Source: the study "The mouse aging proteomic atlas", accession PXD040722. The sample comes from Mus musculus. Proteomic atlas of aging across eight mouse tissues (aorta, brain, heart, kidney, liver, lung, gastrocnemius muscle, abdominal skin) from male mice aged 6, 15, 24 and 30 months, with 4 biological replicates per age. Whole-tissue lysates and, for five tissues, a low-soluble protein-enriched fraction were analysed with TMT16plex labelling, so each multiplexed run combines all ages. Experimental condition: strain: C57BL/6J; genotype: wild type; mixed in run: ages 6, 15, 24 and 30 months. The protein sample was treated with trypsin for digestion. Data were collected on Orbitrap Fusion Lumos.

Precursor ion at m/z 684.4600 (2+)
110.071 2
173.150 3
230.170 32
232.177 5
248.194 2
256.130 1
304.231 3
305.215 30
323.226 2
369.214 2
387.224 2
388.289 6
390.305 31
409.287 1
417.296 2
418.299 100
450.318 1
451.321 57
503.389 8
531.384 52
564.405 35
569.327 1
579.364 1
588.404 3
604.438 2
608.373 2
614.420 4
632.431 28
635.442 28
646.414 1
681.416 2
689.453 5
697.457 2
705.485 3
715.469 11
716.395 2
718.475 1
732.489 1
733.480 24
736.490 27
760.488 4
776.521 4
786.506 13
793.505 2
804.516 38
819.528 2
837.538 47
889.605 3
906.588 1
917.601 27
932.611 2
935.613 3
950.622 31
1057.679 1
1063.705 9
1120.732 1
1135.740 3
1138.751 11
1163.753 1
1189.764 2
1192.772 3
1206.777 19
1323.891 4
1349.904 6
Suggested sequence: [TMTpro]-LITTALK[TMTpro]
Estimated probability: 65%
Runners-up: [TMTpro]-ILTTALK[TMTpro] (35%)
Measured neutral mass: 1366.905 Da
What each peak is for the first candidate:
* 418.299 = b1+
* 451.321 = y1+
* 531.384 = b2+
* 837.538 = y5+
* 804.516 = b5+
* 564.405 = y2+
* 390.305 = a1+
* 950.622 = y6+
* 305.215 = intact tag
* 635.442 = y3+
* 632.431 = b3+
* 736.490 = y4+
* 917.601 = b6+
* 733.480 = b4+
* 786.506 = b5-H2O+
* 715.469 = b4-H2O+
* 503.389 = a2+
* 614.420 = b3-H2O+
* 776.521 = a5+
* 705.485 = a4+
* 889.605 = a6+
* 819.528 = y5-H2O+
* 387.224 = internal ITTA
* 932.611 = y6-H2O+
* 604.438 = a3+
* 718.475 = y4-H2O+